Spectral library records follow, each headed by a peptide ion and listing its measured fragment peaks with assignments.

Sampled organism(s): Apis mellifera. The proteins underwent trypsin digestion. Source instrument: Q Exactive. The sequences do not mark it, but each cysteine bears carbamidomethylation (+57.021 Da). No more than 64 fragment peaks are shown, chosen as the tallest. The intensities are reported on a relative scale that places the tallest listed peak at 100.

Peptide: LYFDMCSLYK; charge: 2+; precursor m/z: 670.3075
110.072		1
119.049		4
120.081		21 "Imm-F"
129.102		11 "y1-H2O"
130.087		4 "y1-NH3"
133.043		4 "Imm-C(cam)"
136.076		100 "Imm-Y"
147.112		9 "y1"
169.133		1
175.119		3
183.149		1
187.145		2
197.128		2
201.123		1 "internal SL"
217.098		2
227.103		3
235.109		3 "internal FD-CO"
242.187		1
249.160		65 "a2"
263.102		5 "internal FD"
277.154		11 "b2"
283.143		8
292.079		4 "internal MC"
310.176		14 "y2"
316.096		1
340.188		3
343.142		5 "internal CSL-H2O"
345.212		1
355.187		6
361.100		3 "internal MCS-H2O"
361.155		5 "internal CSL"
379.111		4 "internal MCS"
385.117		3
394.143		4 "internal FDM"
403.128		3
407.105		3 "internal DMC"
411.169		1
423.264		6 "y3"
426.167		4 "internal YFD"
445.208		3
468.280		3
469.228		3
474.185		1
476.128		3
494.135		2 "internal DMCS"
510.291		11 "y4"
524.223		1
540.263		4
589.208		4
614.387		14
623.203		1
641.203		4
708.292		2
718.334		4
726.295		1
736.279		1
747.356		2
754.289		2
798.500		2
801.361		23 "y6"
817.403		2
916.388		27 "y7"
1063.458		43 "y8"
1226.510		8 "y9"
Probability correct: 99%

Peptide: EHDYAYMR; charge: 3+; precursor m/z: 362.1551
110.072		40 "Imm-H"
112.087		5 "Imm-R-NH3"
115.087		5
116.071		8
119.050		9
120.081		20
129.066		6
129.102		90
130.087		15
133.061		10
136.076		66 "Imm-Y"
147.113		20
159.093		5
174.069		7
175.119		100 "y1"
183.113		9
185.056		5
195.088		6
197.129		9
200.619		16
201.123		34
215.139		4
219.112		9
221.104		9
223.156		8
233.164		5
249.098		23 "b2-H2O"
251.150		18
253.093		6
258.145		7
260.196		15
267.110		24 "b2"
272.177		5
276.064		4
277.117		5
281.088		5
288.203		7
289.131		10 "y2-NH3"
303.178		9
306.159		43 "y2"
308.172		13
311.145		4
313.185		9
315.176		17
364.124		38 "b3-H2O"
382.135		38 "b3"
391.207		5
397.256		10
400.230		67
435.269		8
436.275		21
444.150		7
454.279		11
469.223		48 "y3"
499.193		10
517.205		7 "a4"
541.344		7
545.198		11 "b4"
547.304		13
564.314		18
565.316		69
567.356		8
687.317		9
705.313		20
Probability correct: 99%